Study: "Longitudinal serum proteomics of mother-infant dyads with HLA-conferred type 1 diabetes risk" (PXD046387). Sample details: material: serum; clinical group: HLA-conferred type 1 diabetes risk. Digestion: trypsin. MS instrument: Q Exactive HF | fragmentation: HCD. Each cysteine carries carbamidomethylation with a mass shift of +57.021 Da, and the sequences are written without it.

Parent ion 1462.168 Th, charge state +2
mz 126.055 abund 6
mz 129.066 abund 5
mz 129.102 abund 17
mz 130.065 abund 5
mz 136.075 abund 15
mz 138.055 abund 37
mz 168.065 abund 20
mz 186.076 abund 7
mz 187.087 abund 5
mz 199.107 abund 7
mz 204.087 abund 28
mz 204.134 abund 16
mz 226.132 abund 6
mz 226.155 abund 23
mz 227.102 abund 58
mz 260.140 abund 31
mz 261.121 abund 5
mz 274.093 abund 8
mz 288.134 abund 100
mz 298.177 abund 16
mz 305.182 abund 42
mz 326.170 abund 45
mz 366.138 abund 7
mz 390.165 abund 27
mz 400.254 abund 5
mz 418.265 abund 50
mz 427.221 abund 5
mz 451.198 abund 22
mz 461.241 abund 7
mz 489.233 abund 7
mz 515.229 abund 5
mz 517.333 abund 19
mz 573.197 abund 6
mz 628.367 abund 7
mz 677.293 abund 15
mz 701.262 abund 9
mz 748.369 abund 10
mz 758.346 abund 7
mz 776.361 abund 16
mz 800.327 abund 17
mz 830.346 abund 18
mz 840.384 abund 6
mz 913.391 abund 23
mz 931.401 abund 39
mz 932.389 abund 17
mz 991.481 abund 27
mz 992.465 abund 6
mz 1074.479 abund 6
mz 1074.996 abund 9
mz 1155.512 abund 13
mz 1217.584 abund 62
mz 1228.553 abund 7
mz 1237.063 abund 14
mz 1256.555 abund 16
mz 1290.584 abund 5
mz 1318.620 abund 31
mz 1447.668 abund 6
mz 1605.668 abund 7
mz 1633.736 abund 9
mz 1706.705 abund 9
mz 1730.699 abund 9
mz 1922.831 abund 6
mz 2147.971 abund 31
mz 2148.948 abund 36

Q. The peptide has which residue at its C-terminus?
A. The residue is lysine (K).

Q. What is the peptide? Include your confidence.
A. TWYPEVPKCEWETPEGCEQVLTGK (very high)

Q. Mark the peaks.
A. 204.134: y2 +GK; 305.182: y3 +T; 418.265: y4 +L; 517.333: y5 +V; 991.481: y9; 1217.584: y11 +PE; 1318.620: y12 +T; 1447.668: y13 +E; 1633.736: y14 +W; 1922.831: y16 +CE; 2147.971: y18 +PK; 1074.479: y18++; 1237.063: y21++ +PEV; 288.134: b2 +TW; 451.198: b3 +Y; 677.293: b5 +PE; 776.361: b6 +V; 1290.584: b10; 129.102: y1-H2O; 400.254: y4-H2O; 628.367: y6-NH3; 1228.553: y21-NH3++; 758.346: b6-H2O; 260.140: a2; 748.369: a6; 199.107: int. TP; 226.155: int. PK; 227.102: int. PE; 261.121: int. YP; 326.170: int. PEV; 390.165: int. YPE; 489.233: int. YPEV; 515.229: int. PKCE; 573.197: int. PEGCE; 830.346: int. PKCEWE; 136.075: immonium Y